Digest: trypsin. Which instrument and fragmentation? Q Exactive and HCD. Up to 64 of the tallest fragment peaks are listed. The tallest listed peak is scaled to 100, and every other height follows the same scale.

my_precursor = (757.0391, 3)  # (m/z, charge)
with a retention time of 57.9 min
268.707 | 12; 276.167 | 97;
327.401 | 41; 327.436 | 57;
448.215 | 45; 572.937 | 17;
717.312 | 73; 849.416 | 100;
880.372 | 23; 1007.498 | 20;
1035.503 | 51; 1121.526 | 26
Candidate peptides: {"(pyro)-QRPGQGLEWIGAIYPGDGDTR": "good"}
Modified residues: cyclisation to pyroglutamate on the N-terminus
Chemical formula: C100H149N29O32
Monoisotopic mass: 2268.0923 Da
Bond coverage: 7 of 20
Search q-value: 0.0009
Interpreted peaks:
268.707 | 12 none; 276.167 | 97 y_2;
327.401 | 41 none; 327.436 | 57 none;
448.215 | 45 y_4; 572.937 | 17 none;
717.312 | 73 y_7; 849.416 | 100 b_8;
880.372 | 23 y_8; 1007.498 | 20 a_9;
1035.503 | 51 b_9; 1121.526 | 26 y_11